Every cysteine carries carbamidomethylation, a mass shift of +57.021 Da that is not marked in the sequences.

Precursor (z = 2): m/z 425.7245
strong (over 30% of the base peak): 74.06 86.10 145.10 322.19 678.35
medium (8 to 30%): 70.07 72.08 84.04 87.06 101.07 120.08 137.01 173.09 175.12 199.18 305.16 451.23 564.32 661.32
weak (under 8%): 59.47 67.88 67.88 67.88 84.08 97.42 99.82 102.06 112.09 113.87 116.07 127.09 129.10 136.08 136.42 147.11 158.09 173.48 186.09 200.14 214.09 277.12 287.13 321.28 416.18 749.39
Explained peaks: 74.06: a_1, 84.04: immonium E-H2O, 86.10: immonium L/I, 87.06: immonium N, 102.06: immonium E, 112.09: immonium R-NH3, 120.08: immonium F, 145.10: a_2, 158.09: y_1-NH3, 173.09: b_2, 175.12: y_1, 186.09: int. AN, 277.12: int. EF, 287.13: b_3, 305.16: y_2-NH3, 322.19: y_2, 451.23: y_3, 564.32: y_4, 661.32: y_5-NH3, 678.35: y_5, 749.39: y_6
Assignment: TANLEFR
Chance of being right: 99%
Modified residues: none
Formula: C37H59N11O12
Calculated mass: 849.4345 Da
Bond coverage: 6 of 6

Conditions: Proteins were cut into peptides with trypsin. Instrument: Q Exactive (fragmentation by HCD).